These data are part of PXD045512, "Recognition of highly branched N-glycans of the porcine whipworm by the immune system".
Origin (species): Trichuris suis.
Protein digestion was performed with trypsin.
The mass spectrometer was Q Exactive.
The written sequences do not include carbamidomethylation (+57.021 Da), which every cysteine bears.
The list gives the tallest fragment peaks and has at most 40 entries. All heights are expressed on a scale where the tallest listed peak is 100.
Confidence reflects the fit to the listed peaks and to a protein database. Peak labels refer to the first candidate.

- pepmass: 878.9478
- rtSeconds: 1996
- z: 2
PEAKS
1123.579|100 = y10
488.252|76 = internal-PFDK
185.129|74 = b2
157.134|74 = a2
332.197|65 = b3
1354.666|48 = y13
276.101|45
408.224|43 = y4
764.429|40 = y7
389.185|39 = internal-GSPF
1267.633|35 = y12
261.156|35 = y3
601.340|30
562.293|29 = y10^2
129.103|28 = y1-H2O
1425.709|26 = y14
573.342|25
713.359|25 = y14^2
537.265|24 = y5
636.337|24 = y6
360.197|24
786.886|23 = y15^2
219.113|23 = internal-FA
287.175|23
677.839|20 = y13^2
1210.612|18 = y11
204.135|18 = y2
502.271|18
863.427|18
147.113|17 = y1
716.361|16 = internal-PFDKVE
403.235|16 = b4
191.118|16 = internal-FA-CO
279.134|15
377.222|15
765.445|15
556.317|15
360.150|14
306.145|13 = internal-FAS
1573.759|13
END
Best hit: AIFASGSPFDKVEFGGK
Confidence in the match: very high
Competing matches: none
PTMs: none
Formula: C82H121N19O24
Calculated monoisotopic mass: 1755.8832 Da
Mass error: -1.2 ppm
Share of listed intensity explained: 78%
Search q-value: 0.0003
Residues the ladder does not order: A1-I2, P8-D10